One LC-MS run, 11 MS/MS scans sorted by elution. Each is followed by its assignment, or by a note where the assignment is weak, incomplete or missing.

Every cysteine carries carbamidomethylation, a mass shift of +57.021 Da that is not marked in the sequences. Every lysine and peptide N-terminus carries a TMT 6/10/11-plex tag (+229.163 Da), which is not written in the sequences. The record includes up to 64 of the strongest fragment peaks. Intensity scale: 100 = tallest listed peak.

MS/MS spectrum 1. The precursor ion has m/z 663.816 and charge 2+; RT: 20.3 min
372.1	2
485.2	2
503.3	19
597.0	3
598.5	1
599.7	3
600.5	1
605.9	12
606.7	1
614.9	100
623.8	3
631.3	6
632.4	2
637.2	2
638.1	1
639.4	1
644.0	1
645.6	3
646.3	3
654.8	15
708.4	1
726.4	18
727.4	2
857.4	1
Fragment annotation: y5 (503.3), y9-98 (857.4), b6-98 (726.4), p-98(2+) (614.9), p-18(2+) (654.8), b6-98 iso1 (727.4)
Peptide call: AAPTSS[Phospho]PGSSR [40%]; or AAPTS[Phospho]SPGSSR [10%]; or AAPT[Phospho]SSPGSSR [5%]
Positional isomers that this scan does not fully resolve.

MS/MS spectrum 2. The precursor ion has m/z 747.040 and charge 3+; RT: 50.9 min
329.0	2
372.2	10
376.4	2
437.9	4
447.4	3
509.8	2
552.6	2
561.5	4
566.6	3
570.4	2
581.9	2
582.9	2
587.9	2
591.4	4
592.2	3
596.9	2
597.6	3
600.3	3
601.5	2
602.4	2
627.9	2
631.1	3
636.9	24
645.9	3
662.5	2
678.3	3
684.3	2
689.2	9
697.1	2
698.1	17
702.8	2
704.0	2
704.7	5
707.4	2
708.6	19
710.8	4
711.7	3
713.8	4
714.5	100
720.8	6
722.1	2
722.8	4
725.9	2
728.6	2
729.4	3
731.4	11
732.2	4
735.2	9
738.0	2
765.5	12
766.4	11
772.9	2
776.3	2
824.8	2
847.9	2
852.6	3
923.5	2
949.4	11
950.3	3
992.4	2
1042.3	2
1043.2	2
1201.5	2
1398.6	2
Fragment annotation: y2 +AK (447.4), y4 +GS (591.4), y5 +S (678.3), y6 +S (765.5), y7 +S (852.6), y8 +P (949.4), b11(2+) (824.8), b3-98(2+) (372.2), b4-98(2+) (437.9), b6-98(2+) (561.5), b7-98(2+) (596.9), b7-18(2+) (636.9), b9-98(2+) (689.2), b14-18(2+) (923.5), p-98(3+) (714.5), y8 iso1 (950.3)
Peptide call: KS[Phospho]SMCSAPSSSGSAK [50%]; or KSS[Phospho]MCSAPSSSGSAK [45%]
Positional isomers that this scan does not fully resolve.

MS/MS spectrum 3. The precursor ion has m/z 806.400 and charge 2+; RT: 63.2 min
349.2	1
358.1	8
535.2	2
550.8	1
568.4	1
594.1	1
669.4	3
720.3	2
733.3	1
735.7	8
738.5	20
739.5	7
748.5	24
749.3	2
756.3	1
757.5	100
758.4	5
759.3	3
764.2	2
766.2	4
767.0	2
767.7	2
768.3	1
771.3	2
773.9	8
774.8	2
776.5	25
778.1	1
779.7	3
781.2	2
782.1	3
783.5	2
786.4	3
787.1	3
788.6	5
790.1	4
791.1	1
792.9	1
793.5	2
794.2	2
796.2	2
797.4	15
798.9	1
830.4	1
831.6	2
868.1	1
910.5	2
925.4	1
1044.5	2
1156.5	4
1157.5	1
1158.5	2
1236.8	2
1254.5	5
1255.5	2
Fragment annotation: y12 (1254.5), b1 +Q (358.1), b4 +PLT (669.4), y12-98 (1156.5), b5-18 (738.5), p-98(2+) (757.5), p-18(2+) (797.4), y12 iso1 (1255.5)
Peptide call: QPLTSPGS[Phospho]VSSSR [75%]; or QPLTS[Phospho]PGSVSSSR [20%]
Positional isomers that this scan does not fully resolve.

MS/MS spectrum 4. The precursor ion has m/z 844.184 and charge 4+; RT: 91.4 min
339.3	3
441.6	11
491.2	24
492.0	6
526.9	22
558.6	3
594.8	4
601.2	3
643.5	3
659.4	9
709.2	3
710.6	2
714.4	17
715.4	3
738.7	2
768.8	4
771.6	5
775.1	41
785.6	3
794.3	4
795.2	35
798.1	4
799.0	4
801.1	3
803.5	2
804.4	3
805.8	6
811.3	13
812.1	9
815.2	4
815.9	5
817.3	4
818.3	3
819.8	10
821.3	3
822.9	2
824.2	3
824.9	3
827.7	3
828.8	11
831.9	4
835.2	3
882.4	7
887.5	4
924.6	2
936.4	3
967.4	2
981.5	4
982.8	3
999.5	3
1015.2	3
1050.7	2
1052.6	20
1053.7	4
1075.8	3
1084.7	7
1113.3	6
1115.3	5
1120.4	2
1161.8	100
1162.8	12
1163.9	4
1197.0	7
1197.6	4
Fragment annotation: y4 (659.4), y19(2+) (1084.7), y21(2+) +PG (1161.8), y21(3+) (775.1), b5 (643.5), b6 +A (714.4), b8 +PA (882.4), b9(2+) +V (491.2), b10 +A (1052.6), b10(2+) (526.9), b17(2+) (828.8), p-98(4+) (819.8), b6 iso1 (715.4), b10 iso1 (1053.7)
Peptide call: AEAAAAPAVAPGPAQPGHVSPTPATTS[Phospho]PGEK [35%]; or AEAAAAPAVAPGPAQPGHVS[Phospho]PTPATTSPGEK [30%]; or AEAAAAPAVAPGPAQPGHVSPT[Phospho]PATTSPGEK [15%]; or AEAAAAPAVAPGPAQPGHVSPTPATT[Phospho]SPGEK [5%]
Positional isomers that this scan does not fully resolve.

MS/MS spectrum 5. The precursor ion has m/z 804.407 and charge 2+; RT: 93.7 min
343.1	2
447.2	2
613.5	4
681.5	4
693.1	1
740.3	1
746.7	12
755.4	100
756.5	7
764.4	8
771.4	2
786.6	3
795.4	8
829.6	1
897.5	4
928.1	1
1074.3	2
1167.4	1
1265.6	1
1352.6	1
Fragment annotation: y2 +AK (447.2), y4 +FS (681.5), y6 +SE (897.5), y9-98 (1167.4), b4-98 (613.5), b6-98 (829.6), p-98(2+) (755.4), p-18(2+) (795.4)
Peptide call: IS[Phospho]NSSEFSAK [50%]; or ISNS[Phospho]SEFSAK [45%]
Positional isomers that this scan does not fully resolve.

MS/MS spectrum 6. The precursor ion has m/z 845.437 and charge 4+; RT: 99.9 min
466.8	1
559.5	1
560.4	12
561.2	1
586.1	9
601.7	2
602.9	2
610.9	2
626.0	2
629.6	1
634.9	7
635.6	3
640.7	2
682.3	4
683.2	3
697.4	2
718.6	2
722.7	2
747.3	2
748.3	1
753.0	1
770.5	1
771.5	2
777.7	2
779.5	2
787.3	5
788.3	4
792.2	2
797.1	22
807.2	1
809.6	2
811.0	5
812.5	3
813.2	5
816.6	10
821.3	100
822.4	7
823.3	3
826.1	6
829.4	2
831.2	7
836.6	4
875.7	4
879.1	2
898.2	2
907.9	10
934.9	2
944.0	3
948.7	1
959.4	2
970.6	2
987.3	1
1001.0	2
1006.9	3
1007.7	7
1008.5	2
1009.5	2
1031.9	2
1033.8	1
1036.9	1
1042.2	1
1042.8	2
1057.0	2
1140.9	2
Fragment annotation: y3 +PSK (560.4), y19(3+) (816.6), b12(2+) (831.2), b14(2+) +PE (944.0), y7-98(2+) (586.1), b20-98(3+) (907.9), p-98(4+) (821.3), y3 iso1 (561.2)
Peptide call: DKTESVTSGPLSPEGS[Phospho]PSKS[Phospho]PSK [55%]; or DKTESVTSGPLS[Phospho]PEGSPSKS[Phospho]PSK [20%]; or DKTESVTSGPLSPEGS[Phospho]PS[Phospho]KSPSK [5%]
Positional isomers that this scan does not fully resolve.

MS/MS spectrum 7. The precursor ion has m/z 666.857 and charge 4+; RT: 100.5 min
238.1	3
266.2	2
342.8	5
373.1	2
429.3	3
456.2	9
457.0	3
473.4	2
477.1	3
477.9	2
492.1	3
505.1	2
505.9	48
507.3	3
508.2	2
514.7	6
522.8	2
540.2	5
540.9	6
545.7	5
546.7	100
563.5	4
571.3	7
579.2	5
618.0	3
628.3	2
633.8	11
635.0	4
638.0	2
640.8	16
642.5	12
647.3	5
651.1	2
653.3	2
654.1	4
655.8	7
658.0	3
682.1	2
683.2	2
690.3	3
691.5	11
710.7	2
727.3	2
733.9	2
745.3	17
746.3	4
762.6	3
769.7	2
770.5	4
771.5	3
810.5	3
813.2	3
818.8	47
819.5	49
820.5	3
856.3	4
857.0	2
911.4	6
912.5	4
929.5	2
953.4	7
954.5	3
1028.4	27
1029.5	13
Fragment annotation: y2 +EK (505.1), y6 (953.4), y8(2+) +AK (691.5), y11(2+) +PSA (818.8), y14(3+) +PSV (640.8), b5 (745.3), b7 +PS (929.5), b8 +V (1028.4), y11(3+) or y12-98(3+) (546.7), b5 iso1 (746.3), y6 iso1 (954.5), b8 iso1 (1029.5)
Peptide call: SLDAEPSVPSAAKPSS[Phospho]PEK [80%]; or SLDAEPSVPSAAKPS[Phospho]SPEK [15%]
Positional isomers that this scan does not fully resolve.

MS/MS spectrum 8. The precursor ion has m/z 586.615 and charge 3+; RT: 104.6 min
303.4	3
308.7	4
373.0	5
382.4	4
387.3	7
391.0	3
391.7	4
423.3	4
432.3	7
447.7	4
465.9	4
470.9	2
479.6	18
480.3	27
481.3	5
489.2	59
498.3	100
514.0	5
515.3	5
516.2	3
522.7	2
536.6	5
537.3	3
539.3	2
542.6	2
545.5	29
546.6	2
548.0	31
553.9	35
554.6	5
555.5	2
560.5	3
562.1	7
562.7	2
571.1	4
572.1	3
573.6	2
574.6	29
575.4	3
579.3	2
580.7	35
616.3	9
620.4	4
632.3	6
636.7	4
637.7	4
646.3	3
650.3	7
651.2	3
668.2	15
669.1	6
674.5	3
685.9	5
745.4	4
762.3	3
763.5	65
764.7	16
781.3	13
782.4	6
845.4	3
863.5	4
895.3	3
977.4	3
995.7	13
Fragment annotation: y3 +EQR (432.3), y5 +PS (616.3), y8(2+) +PTT[Phospho] (498.3), b4 (650.3), b5 +L (763.5), b5-18 (745.4), p-98(3+) (553.9), p-18(3+) (580.7), b4 iso1 (651.2)
Peptide call: EFGSLPTT[Phospho]PSEQR [95%]

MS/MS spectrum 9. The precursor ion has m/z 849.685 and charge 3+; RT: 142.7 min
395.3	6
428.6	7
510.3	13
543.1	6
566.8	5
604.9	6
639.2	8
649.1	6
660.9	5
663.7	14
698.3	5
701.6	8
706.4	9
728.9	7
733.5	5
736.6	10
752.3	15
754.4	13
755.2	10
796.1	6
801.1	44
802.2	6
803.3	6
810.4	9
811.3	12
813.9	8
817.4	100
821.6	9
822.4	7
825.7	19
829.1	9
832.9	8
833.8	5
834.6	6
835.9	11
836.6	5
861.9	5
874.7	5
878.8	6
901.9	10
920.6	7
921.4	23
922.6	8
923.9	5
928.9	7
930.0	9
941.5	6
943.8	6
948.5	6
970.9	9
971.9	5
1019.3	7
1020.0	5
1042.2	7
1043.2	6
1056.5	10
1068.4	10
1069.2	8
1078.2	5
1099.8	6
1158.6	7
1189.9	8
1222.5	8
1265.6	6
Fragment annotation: y3 +YGR (395.3), y4 +D (510.3), y5 +E (639.2), y6 +D (754.4), y10 (1222.5), y13(2+) +FQE (813.9), b4 (706.4), b9(2+) (663.7), b12(2+) +S[Phospho]DD (861.9), b17(2+) (1158.6), y14-98(2+) (829.1), b15-98(2+) (970.9), b6 or y15(2+) (921.4), p-98(3+) (817.4)
Peptide call: VVDYSQFQES[Phospho]DDADEDYGR [99%]

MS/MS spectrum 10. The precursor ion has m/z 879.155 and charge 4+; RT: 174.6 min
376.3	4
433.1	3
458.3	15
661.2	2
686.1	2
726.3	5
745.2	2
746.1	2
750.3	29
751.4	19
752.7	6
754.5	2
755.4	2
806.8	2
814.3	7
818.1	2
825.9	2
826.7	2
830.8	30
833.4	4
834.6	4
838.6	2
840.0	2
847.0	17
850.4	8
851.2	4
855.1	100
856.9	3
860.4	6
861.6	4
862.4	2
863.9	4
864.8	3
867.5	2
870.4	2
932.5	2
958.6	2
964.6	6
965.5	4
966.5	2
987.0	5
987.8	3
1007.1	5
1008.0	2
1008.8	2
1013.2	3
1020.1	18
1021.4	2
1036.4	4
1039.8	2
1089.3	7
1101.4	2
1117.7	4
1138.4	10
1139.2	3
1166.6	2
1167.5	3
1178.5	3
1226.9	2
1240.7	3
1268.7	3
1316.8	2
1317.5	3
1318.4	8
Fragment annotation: y6 (750.3), y8 +TL (964.6), b2 +LD (458.3), b5 +PYD (833.4), b7 +S[Phospho]S[Phospho] (1167.5), b12(2+) (1007.1), b14(2+) +YV (1138.4), b15(2+) +G (1166.6), b13-98(2+) (1039.8), b14-98(2+) (1089.3), b15-98(2+) (1117.7), p-98(4+) (855.1), y8 iso1 (965.5)
Peptide call: LDPYDS[Phospho]S[Phospho]EDDKEYVGFATLPNQVHR [75%]; or LDPY[Phospho]DS[Phospho]SEDDKEYVGFATLPNQVHR [5%]; or LDPY[Phospho]DSS[Phospho]EDDKEYVGFATLPNQVHR [5%]
Positional isomers that this scan does not fully resolve.

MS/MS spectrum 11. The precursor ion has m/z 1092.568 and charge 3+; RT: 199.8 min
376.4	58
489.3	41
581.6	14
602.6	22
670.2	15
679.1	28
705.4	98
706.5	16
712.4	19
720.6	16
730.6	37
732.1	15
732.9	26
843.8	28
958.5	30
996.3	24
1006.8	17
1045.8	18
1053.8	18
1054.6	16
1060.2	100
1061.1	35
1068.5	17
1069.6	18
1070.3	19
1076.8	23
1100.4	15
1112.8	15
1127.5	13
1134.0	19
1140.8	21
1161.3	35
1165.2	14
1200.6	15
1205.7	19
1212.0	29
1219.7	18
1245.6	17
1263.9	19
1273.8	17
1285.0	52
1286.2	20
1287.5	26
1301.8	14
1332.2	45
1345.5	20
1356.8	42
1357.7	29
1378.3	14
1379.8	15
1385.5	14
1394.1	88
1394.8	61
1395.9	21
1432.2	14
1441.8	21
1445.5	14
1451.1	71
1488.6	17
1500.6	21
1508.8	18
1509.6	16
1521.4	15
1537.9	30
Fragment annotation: y1 +K (376.4), y2 +L (489.3), y3 +L (602.6), y4 +Q (730.6), y5 +I (843.8), y6 +D (958.5), y10 (1356.8), y10(2+) (679.1), y11 +T[Phospho] (1537.9), y24(2+) (1488.6), b5 (705.4), b11 (1379.8), b12 +E (1508.8), b21(2+) (1273.8), b23(2+) +QL (1394.1), b24(2+) +L (1451.1), y7-18 (1069.6), y11-98(2+) (720.6), b23-98(2+) (1345.5), b23-18(2+) (1385.5), b24-18(2+) (1441.8), p-98(3+) (1060.2), b5 iso1 (706.5), y10 iso1 (1357.7), b12 iso1 (1509.6)
Peptide call: APPPLPPVYSMETET[Phospho]PTAEDIQLLK [80%]; or APPPLPPVYSMET[Phospho]ETPTAEDIQLLK [10%]
Positional isomers that this scan does not fully resolve.

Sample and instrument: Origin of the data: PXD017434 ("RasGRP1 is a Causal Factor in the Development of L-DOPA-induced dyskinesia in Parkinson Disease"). Sample: Mus musculus. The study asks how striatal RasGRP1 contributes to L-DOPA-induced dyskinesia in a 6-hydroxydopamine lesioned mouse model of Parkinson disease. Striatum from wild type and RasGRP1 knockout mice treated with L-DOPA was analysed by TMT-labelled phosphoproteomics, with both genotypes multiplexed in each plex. Experimental condition: material: striatum; treatment: L-DOPA; extract: phosphopeptide enrichment (Fe-NTA). Proteolytic enzyme: trypsin. The instrument was Orbitrap Fusion, and the fragmentation method was CID. MS2 resolution: low (0.5 m/z tolerance).